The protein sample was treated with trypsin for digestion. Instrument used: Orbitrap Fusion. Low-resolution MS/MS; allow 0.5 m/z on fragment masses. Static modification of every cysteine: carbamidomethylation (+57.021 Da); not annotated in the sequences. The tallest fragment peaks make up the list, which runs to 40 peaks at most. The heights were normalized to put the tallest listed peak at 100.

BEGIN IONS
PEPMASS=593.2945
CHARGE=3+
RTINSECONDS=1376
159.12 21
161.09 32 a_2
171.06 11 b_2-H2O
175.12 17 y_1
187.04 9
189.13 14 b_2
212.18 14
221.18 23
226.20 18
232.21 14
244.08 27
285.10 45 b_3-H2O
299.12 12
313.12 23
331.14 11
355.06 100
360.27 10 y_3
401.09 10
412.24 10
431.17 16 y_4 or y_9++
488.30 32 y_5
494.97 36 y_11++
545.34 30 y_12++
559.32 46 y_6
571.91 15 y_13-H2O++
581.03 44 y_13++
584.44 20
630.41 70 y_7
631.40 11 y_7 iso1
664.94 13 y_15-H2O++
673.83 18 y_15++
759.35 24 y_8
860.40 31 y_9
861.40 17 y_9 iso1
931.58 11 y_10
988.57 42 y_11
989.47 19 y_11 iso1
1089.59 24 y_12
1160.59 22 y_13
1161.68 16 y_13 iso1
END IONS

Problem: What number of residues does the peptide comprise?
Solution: It has 19 residues.

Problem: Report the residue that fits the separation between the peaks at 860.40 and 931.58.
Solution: Observed difference: 71.18. Matching residue: alanine (A). Residue mass: 71.04.

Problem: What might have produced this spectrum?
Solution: TSNESVATGATEAAGAGKR
ID confidence: 99%

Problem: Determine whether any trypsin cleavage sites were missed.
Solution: Count: 1. Location: after K18.